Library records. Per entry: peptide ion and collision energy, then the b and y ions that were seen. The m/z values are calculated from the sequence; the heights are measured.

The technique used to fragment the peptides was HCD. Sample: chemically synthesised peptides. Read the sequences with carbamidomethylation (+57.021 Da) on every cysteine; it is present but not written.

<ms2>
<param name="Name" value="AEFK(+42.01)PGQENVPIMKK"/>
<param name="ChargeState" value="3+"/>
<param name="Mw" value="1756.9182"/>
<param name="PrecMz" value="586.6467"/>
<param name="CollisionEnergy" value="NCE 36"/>
<mz_values>616.385 620.840 201.087 406.248 1240.672 275.208 147.113 1143.619 518.261 829.496 308.696 715.453 958.539 348.155 519.332 705.892 572.313 800.394 1086.598</mz_values>
<intensity_values>100.0 49.0 33.0 27.0 26.0 21.0 14.0 14.0 13.0 13.0 12.0 9.0 9.0 6.0 5.0 5.0 4.0 4.0 2.0</intensity_values>
<ann>"y(5)" "y(11)++" "b(2)" "y(3)" "y(11)" "y(2)" "y(1)" "y(10)" "b(4)" "y(7)" "y(5)++" "y(6)" "y(8)" "b(3)" "y(4)" "y(12)++" "y(10)++" "b(7)" "y(9)"</ann>
</ms2>

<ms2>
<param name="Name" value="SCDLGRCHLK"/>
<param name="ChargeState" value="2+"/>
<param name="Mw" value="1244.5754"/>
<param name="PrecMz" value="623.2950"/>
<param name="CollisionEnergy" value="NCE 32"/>
<mz_values>493.700 986.393 442.250 550.242 363.097 260.197 147.113 998.520 770.409 883.493 248.070 1099.477 849.334 579.779 689.304 499.764 397.256 557.286 713.388 476.181</mz_values>
<intensity_values>100.0 63.0 54.0 47.0 42.0 40.0 39.0 30.0 27.0 25.0 22.0 21.0 19.0 14.0 11.0 9.0 7.0 6.0 4.0 3.0</intensity_values>
<ann>"b(8)++" "b(8)" "y(7)++" "b(9)++" "b(3)" "y(2)" "y(1)" "y(8)" "y(6)" "y(7)" "b(2)" "b(9)" "b(7)" "y(9)++" "b(6)" "y(8)++" "y(3)" "y(4)" "y(5)" "b(4)"</ann>
</ms2>

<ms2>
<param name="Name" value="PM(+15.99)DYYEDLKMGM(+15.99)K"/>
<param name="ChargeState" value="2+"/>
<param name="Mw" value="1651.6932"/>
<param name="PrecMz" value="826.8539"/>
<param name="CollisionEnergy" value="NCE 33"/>
<mz_values>245.095 360.122 482.210 523.186 1130.522 967.459 351.170 723.389 610.305 1408.612 147.113 838.416 686.249 930.319 815.292 1293.585 1302.538 294.148</mz_values>
<intensity_values>100.0 94.0 59.0 58.0 55.0 53.0 42.0 36.0 35.0 35.0 31.0 31.0 23.0 15.0 12.0 12.0 11.0 8.0</intensity_values>
<ann>"b(2)" "b(3)" "y(4)" "b(4)" "y(9)" "y(8)" "y(3)" "y(6)" "y(5)" "y(11)" "y(1)" "y(7)" "b(5)" "b(7)" "b(6)" "y(10)" "b(10)" "y(2)"</ann>
</ms2>

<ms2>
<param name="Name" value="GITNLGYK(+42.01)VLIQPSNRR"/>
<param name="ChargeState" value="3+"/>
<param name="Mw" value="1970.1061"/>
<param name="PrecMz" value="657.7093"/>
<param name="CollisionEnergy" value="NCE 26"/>
<mz_values>736.920 901.008 850.484 793.462 708.410 626.878 171.113 272.160 541.825 386.203 499.287 492.291 379.207</mz_values>
<intensity_values>100.0 59.0 30.0 27.0 13.0 11.0 8.0 4.0 4.0 3.0 3.0 2.0 1.0</intensity_values>
<ann>"y(12)++" "y(15)++" "y(14)++" "y(13)++" "y(11)++" "y(10)++" "b(2)" "b(3)" "y(9)++" "b(4)" "b(5)" "y(8)++" "y(6)++"</ann>
</ms2>

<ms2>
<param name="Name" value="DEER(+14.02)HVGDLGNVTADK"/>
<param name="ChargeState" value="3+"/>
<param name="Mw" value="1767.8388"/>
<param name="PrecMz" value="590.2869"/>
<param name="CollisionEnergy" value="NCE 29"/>
<mz_values>476.710 681.295 989.490 704.357 618.784 341.151 668.318 390.685 817.441 533.252 434.225 811.874 561.762 762.892 419.196 932.468 262.140 333.177 147.113 647.336 718.842 952.412 754.360 780.363 698.371 1088.558 544.236 544.783 837.385 1065.496 374.119 1236.560</mz_values>
<intensity_values>100.0 66.0 60.0 55.0 43.0 28.0 25.0 24.0 23.0 22.0 21.0 20.0 18.0 18.0 17.0 15.0 14.0 12.0 11.0 11.0 10.0 9.0 8.0 8.0 7.0 6.0 3.0 3.0 3.0 3.0 2.0 2.0</intensity_values>
<ann>"b(8)++" "b(5)" "y(10)" "y(7)" "b(11)++" "b(5)++" "b(12)++" "b(6)++" "y(8)" "b(9)++" "y(4)" "b(15)++" "b(10)++" "y(14)++" "b(7)++" "y(9)" "y(2)" "y(3)" "y(1)" "y(6)" "b(13)++" "b(8)" "b(14)++" "b(6)" "y(13)++" "y(11)" "b(4)" "y(11)++" "b(7)" "b(9)" "b(3)" "b(11)"</ann>
</ms2>